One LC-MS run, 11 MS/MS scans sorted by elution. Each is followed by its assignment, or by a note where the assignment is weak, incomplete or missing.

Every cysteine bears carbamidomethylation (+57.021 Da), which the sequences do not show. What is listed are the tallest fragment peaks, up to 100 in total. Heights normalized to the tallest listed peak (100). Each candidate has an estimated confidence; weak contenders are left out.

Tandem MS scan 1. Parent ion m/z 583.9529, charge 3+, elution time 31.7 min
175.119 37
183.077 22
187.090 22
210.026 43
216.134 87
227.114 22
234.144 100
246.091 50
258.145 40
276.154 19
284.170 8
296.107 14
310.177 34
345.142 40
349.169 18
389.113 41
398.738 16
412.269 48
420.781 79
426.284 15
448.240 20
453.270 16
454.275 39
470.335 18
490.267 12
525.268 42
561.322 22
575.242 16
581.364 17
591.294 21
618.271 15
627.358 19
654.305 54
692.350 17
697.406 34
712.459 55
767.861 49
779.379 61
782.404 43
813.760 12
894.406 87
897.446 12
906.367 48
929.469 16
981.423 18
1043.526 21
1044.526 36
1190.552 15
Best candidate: SKTENFFNKENTYK
Estimated probability: 0.90
Other possibilities: none close
Order not fixed by the main ion series: S1-K2, T3-F6, F7-N8, N11-T12, Y13-K14
Labelled peaks: 216.134 -> b2; 310.177 -> y2; 345.142 -> internal TEN; 525.268 -> y4; 654.305 -> y5; 767.861 -> y12++; 782.404 -> y6; 1043.526 -> y8

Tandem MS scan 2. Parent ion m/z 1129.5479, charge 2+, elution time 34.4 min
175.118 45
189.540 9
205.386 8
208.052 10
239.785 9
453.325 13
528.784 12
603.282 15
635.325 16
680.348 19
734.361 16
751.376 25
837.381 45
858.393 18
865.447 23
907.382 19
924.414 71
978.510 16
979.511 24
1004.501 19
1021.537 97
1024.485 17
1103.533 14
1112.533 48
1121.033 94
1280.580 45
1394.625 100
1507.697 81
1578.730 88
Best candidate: SKVNNHALNQEVSAYNNAER
Estimated probability: 0.90
Other possibilities: none close
Order not fixed by the main ion series: S1-N5, Q10-V12, A14-Y15, N16-E19
Labelled peaks: 175.118 -> y1; 603.282 -> y5; 680.348 -> b6; 734.361 -> b7-NH3; 751.376 -> b7; 837.381 -> y7; 858.393 -> y15++; 907.382 -> y8-NH3; 924.414 -> y8; 978.510 -> b9; 1121.033 -> p-NH3++; 1280.580 -> y11; 1394.625 -> y12; 1507.697 -> y13; 1578.730 -> y14

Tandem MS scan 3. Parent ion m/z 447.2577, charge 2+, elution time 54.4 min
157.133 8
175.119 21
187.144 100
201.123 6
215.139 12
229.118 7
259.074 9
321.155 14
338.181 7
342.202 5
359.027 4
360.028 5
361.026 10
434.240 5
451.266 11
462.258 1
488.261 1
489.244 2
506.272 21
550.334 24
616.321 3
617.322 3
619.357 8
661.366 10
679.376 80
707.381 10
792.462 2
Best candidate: TLEYLVR
Estimated probability: 0.98
Other possibilities: none close
Order not fixed by the main ion series: Y4-V6
Labelled peaks: 175.119 -> y1; 187.144 -> a2; 215.139 -> b2; 550.334 -> y4; 661.366 -> y5-H2O; 679.376 -> y5; 792.462 -> y6

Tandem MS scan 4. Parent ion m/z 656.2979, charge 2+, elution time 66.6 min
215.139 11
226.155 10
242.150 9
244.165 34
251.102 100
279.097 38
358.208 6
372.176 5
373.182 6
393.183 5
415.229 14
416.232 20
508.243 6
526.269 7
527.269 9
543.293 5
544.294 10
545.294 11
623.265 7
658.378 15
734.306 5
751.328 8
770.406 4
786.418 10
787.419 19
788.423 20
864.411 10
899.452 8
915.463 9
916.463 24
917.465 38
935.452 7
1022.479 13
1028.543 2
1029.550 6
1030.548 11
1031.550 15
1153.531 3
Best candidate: SAMSAIQDEMTK
Estimated probability: 0.90
Other possibilities: none close
Order not fixed by the main ion series: S1-A2, E9-K12
Labelled peaks: 508.243 -> y4; 623.265 -> y5; 734.306 -> y6-NH3; 751.328 -> y6; 864.411 -> y7; 935.452 -> y8; 1022.479 -> y9; 1153.531 -> y10

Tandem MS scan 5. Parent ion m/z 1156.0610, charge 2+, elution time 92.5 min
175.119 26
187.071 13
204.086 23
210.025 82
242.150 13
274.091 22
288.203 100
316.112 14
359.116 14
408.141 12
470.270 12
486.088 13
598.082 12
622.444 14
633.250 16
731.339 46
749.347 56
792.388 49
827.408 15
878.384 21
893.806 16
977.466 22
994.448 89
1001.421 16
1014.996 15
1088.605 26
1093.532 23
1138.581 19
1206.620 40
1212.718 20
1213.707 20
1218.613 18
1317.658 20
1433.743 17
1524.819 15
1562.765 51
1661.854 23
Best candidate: YDENKVEVQLVSDMGSEIQK
Estimated probability: 0.90
Other possibilities: none close
Order not fixed by the main ion series: Y1-E3, N4-K5, S12-D13, M14-K20
Labelled peaks: 242.150 -> internal QL; 408.141 -> b3; 633.250 -> b5-NH3; 731.339 -> b6-H2O; 749.347 -> b6; 792.388 -> y7; 878.384 -> b7; 977.466 -> b8; 994.448 -> y9; 1093.532 -> y10; 1206.620 -> y11; 1218.613 -> b10; 1317.658 -> b11; 1433.743 -> y13; 1562.765 -> y14; 1661.854 -> y15

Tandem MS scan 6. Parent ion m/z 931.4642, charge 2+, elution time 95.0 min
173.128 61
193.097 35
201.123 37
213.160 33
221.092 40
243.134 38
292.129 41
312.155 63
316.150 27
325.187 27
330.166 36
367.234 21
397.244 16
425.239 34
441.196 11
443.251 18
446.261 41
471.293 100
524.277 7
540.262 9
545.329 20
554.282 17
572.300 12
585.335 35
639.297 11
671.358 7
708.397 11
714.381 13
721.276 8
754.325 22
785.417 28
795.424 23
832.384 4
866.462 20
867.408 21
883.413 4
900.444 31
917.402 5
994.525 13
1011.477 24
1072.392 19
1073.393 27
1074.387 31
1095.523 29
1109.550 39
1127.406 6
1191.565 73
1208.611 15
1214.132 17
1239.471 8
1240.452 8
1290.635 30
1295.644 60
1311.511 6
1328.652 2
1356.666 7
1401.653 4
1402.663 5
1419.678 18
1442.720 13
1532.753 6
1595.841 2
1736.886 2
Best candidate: ESLLEVYQDAENPVQK
Estimated probability: 0.99
Other possibilities: none close
Order not fixed by the main ion series: E1-L3, Y7-Q8, P13-K16
Labelled peaks: 312.155 -> b3-H2O; 325.187 -> internal PVQ; 330.166 -> b3; 425.239 -> b4-H2O; 443.251 -> b4; 471.293 -> y4; 554.282 -> b5-H2O; 585.335 -> y5; 671.358 -> b6; 714.381 -> y6; 785.417 -> y7; 883.413 -> y8-NH3; 900.444 -> y8; 1011.477 -> y9-NH3; 1191.565 -> y10; 1290.635 -> y11; 1402.663 -> y12-NH3; 1419.678 -> y12; 1532.753 -> y13

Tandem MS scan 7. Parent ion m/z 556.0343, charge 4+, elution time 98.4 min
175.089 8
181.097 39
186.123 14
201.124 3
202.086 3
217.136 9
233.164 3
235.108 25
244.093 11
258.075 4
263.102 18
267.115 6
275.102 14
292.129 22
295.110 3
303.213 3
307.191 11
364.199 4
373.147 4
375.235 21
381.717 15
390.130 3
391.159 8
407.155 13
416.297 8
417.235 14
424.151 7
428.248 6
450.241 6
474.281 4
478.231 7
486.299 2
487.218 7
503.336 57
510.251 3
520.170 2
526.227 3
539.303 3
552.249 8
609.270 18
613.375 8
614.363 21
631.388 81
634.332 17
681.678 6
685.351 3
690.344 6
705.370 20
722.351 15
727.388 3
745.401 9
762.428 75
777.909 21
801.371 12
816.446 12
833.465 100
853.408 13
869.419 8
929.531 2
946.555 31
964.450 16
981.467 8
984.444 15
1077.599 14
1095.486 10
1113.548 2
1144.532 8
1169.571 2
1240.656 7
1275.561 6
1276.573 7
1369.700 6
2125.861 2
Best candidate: YQDFLGKEYMIAMQSLRK
Estimated probability: 0.99
Other possibilities: none close
Order not fixed by the main ion series: Y1-Q2, F4-L5, G6-K7, Q14-S15, R17-K18
Labelled peaks: 186.123 -> internal GK; 201.124 -> internal SL; 235.108 -> internal DF-CO; 244.093 -> internal QD; 263.102 -> internal DF; 267.115 -> internal YM-CO; 275.102 -> b2-NH3; 292.129 -> b2; 295.110 -> internal YM; 303.213 -> y2; 307.191 -> y5-H2O++; 381.717 -> y6++; 390.130 -> b3-NH3; 391.159 -> internal QDF; 407.155 -> b3; 416.297 -> y3; 417.235 -> y7++; 424.151 -> internal EYM; 428.248 -> internal LGKE; 478.231 -> internal GKEY; 486.299 -> y4-NH3; 539.303 -> y9++; 552.249 -> internal KEYM; 613.375 -> y5-H2O; 614.363 -> y5-NH3; 631.388 -> y5; 685.351 -> y11++; 745.401 -> y6-NH3; 762.428 -> y6; 777.909 -> y13++; 816.446 -> y7-NH3; 833.465 -> y7; 929.531 -> y8-NH3; 946.555 -> y8; 981.467 -> b8; 1077.599 -> y9; 1144.532 -> b9; 1240.656 -> y10; 1275.561 -> b10; 1276.573 -> b10 iso1; 1369.700 -> y11

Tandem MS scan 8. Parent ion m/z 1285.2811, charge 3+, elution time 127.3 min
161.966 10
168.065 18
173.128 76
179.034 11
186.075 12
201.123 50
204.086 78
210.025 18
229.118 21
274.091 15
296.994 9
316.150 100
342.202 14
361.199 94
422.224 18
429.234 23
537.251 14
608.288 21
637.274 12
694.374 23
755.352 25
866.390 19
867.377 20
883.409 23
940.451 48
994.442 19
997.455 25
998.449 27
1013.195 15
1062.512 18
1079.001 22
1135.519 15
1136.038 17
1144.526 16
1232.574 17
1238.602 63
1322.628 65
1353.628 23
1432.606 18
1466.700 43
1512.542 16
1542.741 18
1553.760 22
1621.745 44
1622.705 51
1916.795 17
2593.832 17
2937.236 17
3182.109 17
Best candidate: SIDLLDDTEYKEYKMQLSQSLDNLQQFADSTSK
Estimated probability: 0.90
Other possibilities: none close
Order not fixed by the main ion series: S1-I2, L5-S20, N23-Q25, S30-K33
Labelled peaks: 173.128 -> a2; 201.123 -> b2; 229.118 -> internal ID; 316.150 -> b3; 342.202 -> internal IDL; 422.224 -> y4; 429.234 -> b4; 537.251 -> y5; 608.288 -> y6; 755.352 -> y7; 866.390 -> y8-NH3; 883.409 -> y8; 994.442 -> y9-NH3; 1238.602 -> y11; 1353.628 -> y12; 1466.700 -> y13

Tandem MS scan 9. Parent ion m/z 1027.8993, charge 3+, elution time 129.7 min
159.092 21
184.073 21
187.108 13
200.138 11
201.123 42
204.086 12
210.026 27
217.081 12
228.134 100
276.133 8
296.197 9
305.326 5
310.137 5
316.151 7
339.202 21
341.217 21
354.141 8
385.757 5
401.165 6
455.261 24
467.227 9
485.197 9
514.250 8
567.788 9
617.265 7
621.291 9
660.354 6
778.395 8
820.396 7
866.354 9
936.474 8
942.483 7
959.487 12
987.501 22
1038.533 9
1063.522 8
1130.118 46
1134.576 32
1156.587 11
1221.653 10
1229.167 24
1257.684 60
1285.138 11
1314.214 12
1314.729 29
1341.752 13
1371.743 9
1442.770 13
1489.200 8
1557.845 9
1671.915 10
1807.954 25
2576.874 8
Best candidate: INLNLGPTPIQIHDLTYMFLSRGQLVK
Estimated probability: 0.90
Other possibilities: none close
Order not fixed by the main ion series: I1-N2, P7-T8, P9-I12, H13-L15, T16-K27
Labelled peaks: 200.138 -> a2; 201.123 -> internal LS; 228.134 -> b2; 339.202 -> internal PIQ; 341.217 -> b3; 455.261 -> b4; 467.227 -> internal HDLT; 1130.118 -> y19++; 1229.167 -> y21++; 1257.684 -> y22++; 1314.214 -> y23++; 1442.770 -> y12; 1807.954 -> y15

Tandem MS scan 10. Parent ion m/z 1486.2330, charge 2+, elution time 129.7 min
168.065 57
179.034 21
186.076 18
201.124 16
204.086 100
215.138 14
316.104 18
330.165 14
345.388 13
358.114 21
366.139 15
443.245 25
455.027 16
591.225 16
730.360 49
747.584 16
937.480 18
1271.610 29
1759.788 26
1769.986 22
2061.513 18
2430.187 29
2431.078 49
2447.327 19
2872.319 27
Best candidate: ITLDVPMVETLKDNMPELAMPTMPER
Estimated probability: 0.60
Other possibilities: something else, 0.40
Labelled peaks: 215.138 -> b2; 330.165 -> internal TLD; 443.245 -> b4; 730.360 -> y6; 1271.610 -> y11; 1759.788 -> y15; 2430.187 -> y21

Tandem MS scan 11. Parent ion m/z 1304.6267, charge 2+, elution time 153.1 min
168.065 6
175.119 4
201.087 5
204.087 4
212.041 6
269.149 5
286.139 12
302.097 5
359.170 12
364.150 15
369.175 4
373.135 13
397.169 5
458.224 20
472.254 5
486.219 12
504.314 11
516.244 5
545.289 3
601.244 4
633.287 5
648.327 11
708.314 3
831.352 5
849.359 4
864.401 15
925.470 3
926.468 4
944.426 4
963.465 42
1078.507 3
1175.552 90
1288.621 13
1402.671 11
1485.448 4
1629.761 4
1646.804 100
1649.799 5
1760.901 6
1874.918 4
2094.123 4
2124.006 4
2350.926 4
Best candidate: AEDGIFTDIPFNIPDVSEMGVWR
Estimated probability: 0.99
Other possibilities: none close
Order not fixed by the main ion series: A1-E2, D3-G4, P10-F11, S17-E18, M19-W22
Labelled peaks: 175.119 -> y1; 201.087 -> b2; 286.139 -> internal DGI; 302.097 -> internal EDG; 359.170 -> internal PFN; 364.150 -> internal FTD; 373.135 -> b4; 458.224 -> a5; 472.254 -> internal IPFN; 486.219 -> b5; 633.287 -> b6; 648.327 -> y5; 831.352 -> b8-H2O; 849.359 -> b8; 864.401 -> y7; 944.426 -> b9-H2O; 963.465 -> y8; 1078.507 -> y9; 1175.552 -> y10; 1288.621 -> y11; 1402.671 -> y12; 1629.761 -> y14-NH3; 1646.804 -> y14; 1874.918 -> y16

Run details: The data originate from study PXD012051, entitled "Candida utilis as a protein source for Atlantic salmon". Organism: Salmo salar. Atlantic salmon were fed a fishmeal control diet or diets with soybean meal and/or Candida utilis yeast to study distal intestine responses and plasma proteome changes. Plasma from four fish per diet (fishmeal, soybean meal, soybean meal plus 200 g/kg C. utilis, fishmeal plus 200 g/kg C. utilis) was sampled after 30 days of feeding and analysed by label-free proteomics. Proteolysis was carried out with trypsin. Data were collected on Q Exactive.